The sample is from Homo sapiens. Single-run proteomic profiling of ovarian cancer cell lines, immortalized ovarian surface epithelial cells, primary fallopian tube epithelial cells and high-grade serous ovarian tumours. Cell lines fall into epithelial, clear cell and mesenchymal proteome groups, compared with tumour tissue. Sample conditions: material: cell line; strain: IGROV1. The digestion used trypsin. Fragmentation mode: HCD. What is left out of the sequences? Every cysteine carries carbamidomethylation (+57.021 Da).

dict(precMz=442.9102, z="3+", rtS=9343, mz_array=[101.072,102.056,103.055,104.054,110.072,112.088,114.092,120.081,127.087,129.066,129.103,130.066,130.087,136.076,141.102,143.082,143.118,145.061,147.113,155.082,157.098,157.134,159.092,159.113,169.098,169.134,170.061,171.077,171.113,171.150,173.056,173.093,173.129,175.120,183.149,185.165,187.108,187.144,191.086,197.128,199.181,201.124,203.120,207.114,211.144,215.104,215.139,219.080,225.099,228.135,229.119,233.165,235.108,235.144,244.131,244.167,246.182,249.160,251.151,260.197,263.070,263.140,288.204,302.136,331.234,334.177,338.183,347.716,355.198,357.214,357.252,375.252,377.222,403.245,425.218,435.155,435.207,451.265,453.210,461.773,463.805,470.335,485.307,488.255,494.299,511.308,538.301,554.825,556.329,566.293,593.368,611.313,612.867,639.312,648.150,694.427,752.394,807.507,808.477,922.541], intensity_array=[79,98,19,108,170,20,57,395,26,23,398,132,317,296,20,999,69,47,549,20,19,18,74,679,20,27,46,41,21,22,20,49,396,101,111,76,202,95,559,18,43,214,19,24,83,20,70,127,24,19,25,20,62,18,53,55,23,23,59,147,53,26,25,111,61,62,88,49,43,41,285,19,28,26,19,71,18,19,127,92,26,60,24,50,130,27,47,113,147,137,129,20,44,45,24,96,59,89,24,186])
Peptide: SMSVDLSHIPLK
Chance of being right: 99%
Calculated monoisotopic mass: 1325.7013 Da | Order not fixed by the main ion series: S1-M2, S7-H8
Peak identities: 104.05 imm M; 110.07 imm H; 129.10 y1-H2O; 130.09 y1-NH3; 147.11 y1; 191.09 a2; 219.08 b2; 260.20 y2; 302.14 internal SVD; 338.18 internal LSH; 347.72 y6(2+); 357.25 y3; 451.27 internal LSHI; 453.21 internal DLSH; 461.77 y8(2+); 470.34 y4; 511.31 y9(2+); 554.83 y10(2+); 694.43 y6; 807.51 y7; 922.54 y8